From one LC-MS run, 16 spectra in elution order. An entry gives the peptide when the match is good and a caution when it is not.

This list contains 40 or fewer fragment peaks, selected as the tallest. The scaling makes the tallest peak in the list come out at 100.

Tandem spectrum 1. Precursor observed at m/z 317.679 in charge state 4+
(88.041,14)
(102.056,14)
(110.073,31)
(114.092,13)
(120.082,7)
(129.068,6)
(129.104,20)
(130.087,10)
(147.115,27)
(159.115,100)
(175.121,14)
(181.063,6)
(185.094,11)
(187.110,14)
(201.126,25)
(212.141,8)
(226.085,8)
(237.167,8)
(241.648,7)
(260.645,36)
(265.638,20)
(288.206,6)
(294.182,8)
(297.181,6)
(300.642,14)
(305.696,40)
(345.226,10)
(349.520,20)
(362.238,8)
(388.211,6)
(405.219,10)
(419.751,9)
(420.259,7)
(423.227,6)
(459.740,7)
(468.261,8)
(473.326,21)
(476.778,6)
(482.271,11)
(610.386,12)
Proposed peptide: SVENDIHGLRK
Match confidence: near certain
Cleavages seen: 7 of 10 | Organism: Homo sapiens | Order taken from the database: S1-V2, G8-R10
Fragment matches: imm. D at 88.04, imm. E at 102.06, imm. H at 110.07, y1-H2O at 129.10, y1-NH3 at 130.09, y1 at 147.12, a2 at 159.12, b2 at 187.11, y4++ at 237.17, y5-NH3++ at 297.18, y5++ at 305.70, y6++ at 362.24, y7++ at 419.75, y8-NH3++ at 468.26, y4 at 473.33, y8++ at 476.78, y5 at 610.39

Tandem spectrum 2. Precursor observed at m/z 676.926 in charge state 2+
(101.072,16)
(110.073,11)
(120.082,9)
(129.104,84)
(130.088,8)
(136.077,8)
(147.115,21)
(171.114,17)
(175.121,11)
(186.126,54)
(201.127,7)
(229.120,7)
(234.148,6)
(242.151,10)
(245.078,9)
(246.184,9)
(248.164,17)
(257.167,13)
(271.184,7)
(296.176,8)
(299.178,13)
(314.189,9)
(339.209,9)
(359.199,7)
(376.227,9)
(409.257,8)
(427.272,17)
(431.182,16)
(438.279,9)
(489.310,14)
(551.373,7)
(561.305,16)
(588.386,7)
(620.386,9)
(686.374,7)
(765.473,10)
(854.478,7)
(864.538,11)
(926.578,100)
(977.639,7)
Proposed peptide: IGAGKPAAVVLQTK
Match confidence: near certain
Cleavages seen: 10 of 13 | Organism: Homo sapiens | Order taken from the database: P6-V9
Fragment matches: imm. Q at 101.07, y1-H2O at 129.10, y1-NH3 at 130.09, y1 at 147.12, b2 at 171.11, b3 at 242.15, y2 at 248.16, internal-AGK at 257.17, b4 at 299.18, internal-GAGK at 314.19, internal-PAAV at 339.21, y3-NH3 at 359.20, y3 at 376.23, b5-H2O at 409.26, b5 at 427.27, internal-PAAVV at 438.28, y4 at 489.31, y13++ at 620.39, b9 at 765.47, b10 at 864.54, y9 at 926.58

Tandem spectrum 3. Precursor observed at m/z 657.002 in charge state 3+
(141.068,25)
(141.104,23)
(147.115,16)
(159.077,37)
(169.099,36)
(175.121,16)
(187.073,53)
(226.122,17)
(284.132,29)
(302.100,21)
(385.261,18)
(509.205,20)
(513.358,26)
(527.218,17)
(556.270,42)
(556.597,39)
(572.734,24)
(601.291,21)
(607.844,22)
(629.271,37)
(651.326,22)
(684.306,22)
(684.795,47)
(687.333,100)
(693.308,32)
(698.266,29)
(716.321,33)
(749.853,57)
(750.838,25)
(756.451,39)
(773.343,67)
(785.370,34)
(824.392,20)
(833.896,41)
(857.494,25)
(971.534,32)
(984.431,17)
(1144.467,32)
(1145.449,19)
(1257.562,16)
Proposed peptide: M(+15.99)VMIQD(-18.01)GPQNTGADKPLR
Match confidence: long shot
Alternatives: MVM(+15.99)IQD(-18.01)GPQNTGADKPLR (long shot)
Fragment matches (best match): y1 at 175.12, y3 at 385.26, y4 at 513.36, b5-H2O at 601.29, p-NH3+++ at 651.33, b6 at 716.32, y7 at 756.45, b7 at 773.34, y8 at 857.49, y9 at 971.53

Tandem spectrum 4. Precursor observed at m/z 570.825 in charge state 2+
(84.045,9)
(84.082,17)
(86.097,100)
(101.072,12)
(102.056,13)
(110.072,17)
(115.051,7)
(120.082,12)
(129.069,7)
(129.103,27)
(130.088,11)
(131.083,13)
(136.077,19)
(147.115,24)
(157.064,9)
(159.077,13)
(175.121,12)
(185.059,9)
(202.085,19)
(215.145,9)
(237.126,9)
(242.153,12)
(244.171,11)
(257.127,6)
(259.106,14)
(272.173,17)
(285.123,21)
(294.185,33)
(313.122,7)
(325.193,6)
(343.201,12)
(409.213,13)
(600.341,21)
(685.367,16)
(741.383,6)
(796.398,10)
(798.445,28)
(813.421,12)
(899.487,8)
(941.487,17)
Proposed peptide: AGITPTPLGEGK
Match confidence: likely
Fragment matches: imm. E-H2O at 84.05, imm. K-NH3 at 84.08, imm. L/I at 86.10, a2 at 101.07, imm. E at 102.06, b2 at 129.07, y1-H2O at 129.10, y1-NH3 at 130.09, y1 at 147.12, b3 at 242.15, b4-H2O at 325.19, b4 at 343.20, y6 at 600.34, y8 at 798.45, y9 at 899.49

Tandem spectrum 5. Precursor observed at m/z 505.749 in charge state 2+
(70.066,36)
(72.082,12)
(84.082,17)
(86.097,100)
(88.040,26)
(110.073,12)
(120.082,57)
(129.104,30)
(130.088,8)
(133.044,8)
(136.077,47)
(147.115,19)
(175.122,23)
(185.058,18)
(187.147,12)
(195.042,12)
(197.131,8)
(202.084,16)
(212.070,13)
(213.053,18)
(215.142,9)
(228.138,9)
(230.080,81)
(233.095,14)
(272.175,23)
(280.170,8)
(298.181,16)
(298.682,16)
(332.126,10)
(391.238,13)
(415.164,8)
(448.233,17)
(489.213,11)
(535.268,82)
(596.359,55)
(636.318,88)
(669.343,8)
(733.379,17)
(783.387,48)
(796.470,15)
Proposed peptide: YNPNMPFK
Match confidence: near certain
Cleavages seen: 5 of 7 | Organism: Homo sapiens | Order taken from the database: Y1-N2, P6-F7
Fragment matches: imm. P at 70.07, imm. K-NH3 at 84.08, imm. F at 120.08, y1-H2O at 129.10, y1-NH3 at 130.09, imm. Y at 136.08, y1 at 147.12, y3 at 391.24, b4 at 489.21, y5 at 636.32, y6 at 733.38

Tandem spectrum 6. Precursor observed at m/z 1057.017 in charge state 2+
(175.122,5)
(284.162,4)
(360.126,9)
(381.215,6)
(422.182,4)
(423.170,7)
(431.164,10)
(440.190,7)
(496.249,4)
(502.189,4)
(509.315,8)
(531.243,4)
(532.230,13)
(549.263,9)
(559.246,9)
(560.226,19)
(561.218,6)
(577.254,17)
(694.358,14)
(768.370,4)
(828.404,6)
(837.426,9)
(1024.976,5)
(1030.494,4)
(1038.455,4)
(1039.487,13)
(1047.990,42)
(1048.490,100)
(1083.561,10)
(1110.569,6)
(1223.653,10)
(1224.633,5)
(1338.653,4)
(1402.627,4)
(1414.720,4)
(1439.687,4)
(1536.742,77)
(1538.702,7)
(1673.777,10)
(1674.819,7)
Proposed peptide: QSSHHPTDITSLDQYVER
Match confidence: very likely
Cleavages seen: 8 of 17 | Organism: Homo sapiens | Order taken from the database: Q1-H4, T10-D13, Q14-E17
Fragment matches: y1 at 175.12, b4-H2O at 422.18, b4-NH3 at 423.17, b4 at 440.19, y4-NH3 at 549.26, b5-H2O at 559.25, b5-NH3 at 560.23, b5 at 577.25, y5 at 694.36, y14-H2O++ at 828.40, y14++ at 837.43, p-H2O++ at 1047.99, p-NH3++ at 1048.49, y9 at 1110.57, y10 at 1223.65, y11 at 1338.65, b13-NH3 at 1402.63, y12 at 1439.69, y13 at 1536.74

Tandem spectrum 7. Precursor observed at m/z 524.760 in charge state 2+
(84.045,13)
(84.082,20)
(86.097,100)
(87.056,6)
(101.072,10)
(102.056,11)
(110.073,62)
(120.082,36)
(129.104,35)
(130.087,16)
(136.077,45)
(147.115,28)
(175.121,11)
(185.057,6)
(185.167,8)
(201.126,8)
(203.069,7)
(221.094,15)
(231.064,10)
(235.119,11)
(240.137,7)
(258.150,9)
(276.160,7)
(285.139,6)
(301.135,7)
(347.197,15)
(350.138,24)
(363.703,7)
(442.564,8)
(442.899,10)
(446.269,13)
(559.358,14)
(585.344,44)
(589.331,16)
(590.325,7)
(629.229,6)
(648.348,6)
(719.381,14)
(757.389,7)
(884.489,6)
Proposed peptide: DDVAC(+57.02)DIIK
Match confidence: likely
Fragment matches: imm. K-NH3 at 84.08, imm. L/I at 86.10, y1-H2O at 129.10, y1-NH3 at 130.09, y1 at 147.12, a2 at 203.07, b2 at 231.06, y5 at 648.35, y6 at 719.38

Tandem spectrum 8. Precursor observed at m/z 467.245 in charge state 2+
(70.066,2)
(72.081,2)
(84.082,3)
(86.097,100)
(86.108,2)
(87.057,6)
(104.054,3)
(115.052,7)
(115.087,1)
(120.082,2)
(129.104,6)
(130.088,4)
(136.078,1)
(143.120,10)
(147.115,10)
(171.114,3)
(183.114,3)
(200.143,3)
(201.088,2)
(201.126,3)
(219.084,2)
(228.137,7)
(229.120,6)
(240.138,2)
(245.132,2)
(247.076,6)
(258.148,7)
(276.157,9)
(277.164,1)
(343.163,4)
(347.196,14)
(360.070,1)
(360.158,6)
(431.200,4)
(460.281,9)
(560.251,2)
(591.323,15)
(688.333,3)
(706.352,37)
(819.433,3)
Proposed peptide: GGLDMLAEK
Match confidence: near certain
Cleavages seen: 7 of 8 | Organism: Homo sapiens | Order taken from the database: none
Fragment matches: imm. K-NH3 at 84.08, imm. L/I at 86.10, a2 at 87.06, imm. M at 104.05, b2 at 115.05, y1-H2O at 129.10, y1-NH3 at 130.09, internal-GL-CO at 143.12, y1 at 147.12, internal-GL at 171.11, a3 at 200.14, internal-AE at 201.09, internal-LD-CO at 201.13, internal-DM-CO at 219.08, b3 at 228.14, internal-LD at 229.12, internal-DM at 247.08, y2-H2O at 258.15, y2 at 276.16, b4 at 343.16, y3 at 347.20, internal-DMLA at 431.20, y4 at 460.28, y5 at 591.32, y6-H2O at 688.33, y6 at 706.35, y7 at 819.43

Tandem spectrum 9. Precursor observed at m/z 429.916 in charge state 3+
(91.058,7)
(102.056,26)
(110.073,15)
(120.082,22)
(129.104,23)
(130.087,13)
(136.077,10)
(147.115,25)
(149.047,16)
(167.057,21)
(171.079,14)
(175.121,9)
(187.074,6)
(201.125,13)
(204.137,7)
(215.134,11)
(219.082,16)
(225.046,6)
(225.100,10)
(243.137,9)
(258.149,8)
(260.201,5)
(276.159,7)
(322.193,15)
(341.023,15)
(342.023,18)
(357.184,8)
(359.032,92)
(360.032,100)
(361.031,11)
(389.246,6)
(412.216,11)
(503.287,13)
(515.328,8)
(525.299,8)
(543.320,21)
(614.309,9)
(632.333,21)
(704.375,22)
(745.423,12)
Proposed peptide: KVDSLLENLEK
Match confidence: near certain
Cleavages seen: 6 of 10 | Order taken from the database: K1-L5
Fragment matches: imm. E at 102.06, y1-H2O at 129.10, y1-NH3 at 130.09, y1 at 147.12, y2-H2O at 258.15, y2 at 276.16, internal-LEN at 357.18, y3 at 389.25, y4 at 503.29, a5 at 515.33, b5 at 543.32, y5 at 632.33, y6 at 745.42

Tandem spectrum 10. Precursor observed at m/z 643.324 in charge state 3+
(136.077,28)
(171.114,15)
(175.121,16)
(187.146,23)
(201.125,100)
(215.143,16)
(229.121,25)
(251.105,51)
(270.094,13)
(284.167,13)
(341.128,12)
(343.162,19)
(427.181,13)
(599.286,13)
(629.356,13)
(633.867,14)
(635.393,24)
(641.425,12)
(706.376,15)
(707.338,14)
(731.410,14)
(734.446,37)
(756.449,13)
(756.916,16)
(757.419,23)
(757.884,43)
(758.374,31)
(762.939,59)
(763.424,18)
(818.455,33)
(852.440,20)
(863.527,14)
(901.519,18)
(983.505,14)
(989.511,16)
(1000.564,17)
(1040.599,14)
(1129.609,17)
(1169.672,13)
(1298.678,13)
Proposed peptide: DINAPDVDVHGPDWHLK
Match confidence: very likely
Cleavages seen: 5 of 16 | Organism: Homo sapiens | Order taken from the database: D1-I2, P5-V9, G11-K17
Fragment matches: a2 at 201.13, b2 at 229.12, b3 at 343.16, b7-H2O at 707.34, y13++ at 757.88, y7 at 852.44, y8 at 989.51

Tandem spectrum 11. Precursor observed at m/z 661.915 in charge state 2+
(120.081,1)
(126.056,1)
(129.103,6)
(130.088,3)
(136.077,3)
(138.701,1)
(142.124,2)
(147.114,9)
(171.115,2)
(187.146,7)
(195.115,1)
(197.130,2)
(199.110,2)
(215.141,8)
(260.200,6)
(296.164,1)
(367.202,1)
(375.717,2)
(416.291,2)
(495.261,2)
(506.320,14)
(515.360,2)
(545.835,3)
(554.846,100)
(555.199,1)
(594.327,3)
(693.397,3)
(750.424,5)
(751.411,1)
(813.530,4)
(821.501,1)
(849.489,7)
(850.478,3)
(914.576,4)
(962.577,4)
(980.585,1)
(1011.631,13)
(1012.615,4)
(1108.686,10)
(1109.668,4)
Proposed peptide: ITPPTAQVVGVLK
Match confidence: near certain
Cleavages seen: 8 of 12 | Organism: Homo sapiens | Order taken from the database: I1-T2, A6-V8, G10-V11
Fragment matches: y1-H2O at 129.10, y1-NH3 at 130.09, y1 at 147.11, internal-TP-CO at 171.12, a2 at 187.15, internal-PP at 195.12, b2-H2O at 197.13, internal-TP at 199.11, b2 at 215.14, y2 at 260.20, internal-TPP at 296.16, internal-PPTA at 367.20, y4 at 416.29, internal-PPTAQ at 495.26, y10++ at 506.32, y5 at 515.36, y11-H2O++ at 545.84, y11++ at 554.85, internal-PPTAQV at 594.33, y8 at 813.53, y9 at 914.58, y10 at 1011.63, y11 at 1108.69

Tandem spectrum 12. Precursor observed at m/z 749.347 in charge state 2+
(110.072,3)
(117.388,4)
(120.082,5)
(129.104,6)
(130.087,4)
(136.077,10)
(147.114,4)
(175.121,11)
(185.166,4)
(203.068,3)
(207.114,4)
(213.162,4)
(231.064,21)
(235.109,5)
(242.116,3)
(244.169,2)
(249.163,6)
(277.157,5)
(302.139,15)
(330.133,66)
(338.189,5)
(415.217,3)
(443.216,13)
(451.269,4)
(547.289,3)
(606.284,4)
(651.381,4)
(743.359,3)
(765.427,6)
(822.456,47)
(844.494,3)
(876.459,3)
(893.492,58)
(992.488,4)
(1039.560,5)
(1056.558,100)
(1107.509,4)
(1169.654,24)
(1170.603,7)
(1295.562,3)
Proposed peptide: TTGMDGGMSIWDVK
Match confidence: likely
Fragment matches: y1-H2O at 129.10, y1-NH3 at 130.09, y1 at 147.11, b3-H2O at 242.12, y4 at 547.29, y9 at 992.49, y10 at 1107.51, y12 at 1295.56

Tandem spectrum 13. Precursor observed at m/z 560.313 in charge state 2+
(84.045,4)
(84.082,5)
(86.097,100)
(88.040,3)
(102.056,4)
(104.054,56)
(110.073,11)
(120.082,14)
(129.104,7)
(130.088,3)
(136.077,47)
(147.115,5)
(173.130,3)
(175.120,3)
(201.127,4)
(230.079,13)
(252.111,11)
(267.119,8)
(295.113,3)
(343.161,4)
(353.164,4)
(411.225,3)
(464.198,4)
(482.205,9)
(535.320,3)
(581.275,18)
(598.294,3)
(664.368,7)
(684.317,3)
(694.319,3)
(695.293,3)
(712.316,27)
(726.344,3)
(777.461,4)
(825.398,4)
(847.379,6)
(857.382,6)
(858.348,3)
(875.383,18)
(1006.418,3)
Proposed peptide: DNLIEFLQK
Match confidence: likely
Fragment matches: imm. E-H2O at 84.05, imm. K-NH3 at 84.08, imm. L/I at 86.10, a1 at 88.04, imm. E at 102.06, imm. F at 120.08, y1-H2O at 129.10, y1-NH3 at 130.09, y1 at 147.12, b2 at 230.08, b3 at 343.16, y4 at 535.32, y5 at 664.37, y6 at 777.46

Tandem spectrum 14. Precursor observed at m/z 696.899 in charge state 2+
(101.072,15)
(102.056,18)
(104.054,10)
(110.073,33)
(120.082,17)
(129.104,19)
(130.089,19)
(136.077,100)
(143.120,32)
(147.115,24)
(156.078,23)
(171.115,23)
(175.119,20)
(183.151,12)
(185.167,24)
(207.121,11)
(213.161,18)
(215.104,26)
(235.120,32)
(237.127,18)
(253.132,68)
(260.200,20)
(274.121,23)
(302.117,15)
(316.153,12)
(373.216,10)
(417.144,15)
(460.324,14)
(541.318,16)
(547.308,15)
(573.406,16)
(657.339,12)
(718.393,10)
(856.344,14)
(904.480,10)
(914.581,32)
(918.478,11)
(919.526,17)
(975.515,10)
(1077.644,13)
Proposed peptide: VDTYNNILTVLK
Match confidence: near certain
Cleavages seen: 7 of 11 | Organism: Homo sapiens | Order taken from the database: V1-D2, N5-I7, T9-V10
Fragment matches: y1-H2O at 129.10, y1-NH3 at 130.09, imm. Y at 136.08, y1 at 147.12, b2 at 215.10, y2 at 260.20, b3 at 316.15, y4 at 460.32, y5 at 573.41, y8 at 914.58, y9 at 1077.64

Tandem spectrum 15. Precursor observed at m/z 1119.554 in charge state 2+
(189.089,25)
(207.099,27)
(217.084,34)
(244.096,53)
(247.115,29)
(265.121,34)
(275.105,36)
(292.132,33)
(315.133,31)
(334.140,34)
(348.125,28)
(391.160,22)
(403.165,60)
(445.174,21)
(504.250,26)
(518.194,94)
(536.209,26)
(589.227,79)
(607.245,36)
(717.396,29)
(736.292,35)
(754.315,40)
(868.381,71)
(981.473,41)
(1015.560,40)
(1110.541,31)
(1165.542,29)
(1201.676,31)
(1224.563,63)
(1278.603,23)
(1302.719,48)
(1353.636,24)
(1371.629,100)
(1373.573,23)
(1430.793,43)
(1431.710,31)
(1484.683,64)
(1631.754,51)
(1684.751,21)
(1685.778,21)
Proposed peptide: MMAC(+57.02)GGSIQTSVNALSADVLGR
Match confidence: toss-up
Fragment matches: y7 at 717.40, y10 at 1015.56, p-H2O++ at 1110.54, y12 at 1201.68, y13 at 1302.72

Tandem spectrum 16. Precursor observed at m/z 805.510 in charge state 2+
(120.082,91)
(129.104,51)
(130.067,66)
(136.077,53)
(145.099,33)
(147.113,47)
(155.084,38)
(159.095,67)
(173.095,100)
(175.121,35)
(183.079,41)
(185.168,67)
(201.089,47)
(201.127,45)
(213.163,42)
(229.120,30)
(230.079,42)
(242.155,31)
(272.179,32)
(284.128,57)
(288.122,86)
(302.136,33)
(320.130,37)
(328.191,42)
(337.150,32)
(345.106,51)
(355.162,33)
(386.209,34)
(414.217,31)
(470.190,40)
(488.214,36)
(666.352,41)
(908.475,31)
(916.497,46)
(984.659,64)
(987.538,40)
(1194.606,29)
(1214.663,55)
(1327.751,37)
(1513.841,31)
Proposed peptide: IVDANLSVLNLVIVK
Match confidence: toss-up
Fragment matches: y1-H2O at 129.10, y1 at 147.11, a2 at 185.17, b2 at 213.16, b3 at 328.19, y9 at 984.66

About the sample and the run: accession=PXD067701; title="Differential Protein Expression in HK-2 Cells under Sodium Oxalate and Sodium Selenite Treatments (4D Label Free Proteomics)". The biological material was derived from Homo sapiens. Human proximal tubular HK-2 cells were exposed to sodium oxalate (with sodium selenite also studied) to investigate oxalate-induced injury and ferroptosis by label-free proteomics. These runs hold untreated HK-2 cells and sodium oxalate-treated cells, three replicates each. The sample: strain: HK-2; material: cells. Digested with trypsin. The fragmentation method was HCD, and the measurements were made on Q Exactive.